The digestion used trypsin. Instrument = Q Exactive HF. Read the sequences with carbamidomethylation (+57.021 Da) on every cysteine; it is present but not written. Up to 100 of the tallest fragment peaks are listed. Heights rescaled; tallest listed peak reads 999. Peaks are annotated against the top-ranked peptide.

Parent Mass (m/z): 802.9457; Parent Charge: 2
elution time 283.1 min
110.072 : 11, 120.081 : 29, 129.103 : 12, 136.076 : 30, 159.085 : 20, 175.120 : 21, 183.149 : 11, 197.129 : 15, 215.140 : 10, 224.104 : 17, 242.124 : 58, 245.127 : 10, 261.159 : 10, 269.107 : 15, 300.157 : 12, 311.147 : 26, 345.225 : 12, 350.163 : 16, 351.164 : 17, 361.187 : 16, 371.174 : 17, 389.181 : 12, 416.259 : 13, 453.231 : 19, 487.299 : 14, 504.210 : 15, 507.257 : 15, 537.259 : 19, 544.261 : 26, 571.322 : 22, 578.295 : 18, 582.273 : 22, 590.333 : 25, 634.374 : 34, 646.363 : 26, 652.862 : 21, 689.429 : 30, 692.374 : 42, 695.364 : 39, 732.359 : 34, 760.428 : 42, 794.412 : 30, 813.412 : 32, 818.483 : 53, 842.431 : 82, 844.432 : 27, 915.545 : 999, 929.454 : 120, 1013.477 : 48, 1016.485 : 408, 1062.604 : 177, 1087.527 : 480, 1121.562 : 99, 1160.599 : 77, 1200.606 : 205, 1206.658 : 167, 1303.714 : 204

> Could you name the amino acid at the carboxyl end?
R, that is, arginine.

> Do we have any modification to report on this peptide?
No.

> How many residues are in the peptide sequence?
The peptide is 16 residues long.

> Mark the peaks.
immonium F at 120.081, y1 at 175.120, b2-H2O at 197.129, b2 at 215.140, internal FP at 245.127, internal LF at 261.159, y3 at 345.225, internal PGSF at 389.181, y4 at 416.259, y5 at 487.299, internal PALFAA at 571.322, y6 at 634.374, y8 at 818.483, y9 at 915.545, y10 at 1062.604, y12 at 1206.658, y13 at 1303.714

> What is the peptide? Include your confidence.
LTSPGSFPALFAALGR, near certain, 99%

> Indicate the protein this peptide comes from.
RAP domain-containing protein (TGVEG_320592, V4YNL5, Toxoplasma gondii), residues 284 to 299; the same sequence is also encoded elsewhere (other genes: 1).

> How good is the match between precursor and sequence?
With a calculated m/z of 802.9434, the error comes to +2.9 ppm.

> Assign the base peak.
You are looking at y9 at m/z 915.545, which corresponds to the last 9 residues (PALFAALGR), charge 1+.

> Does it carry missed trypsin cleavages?
It has none.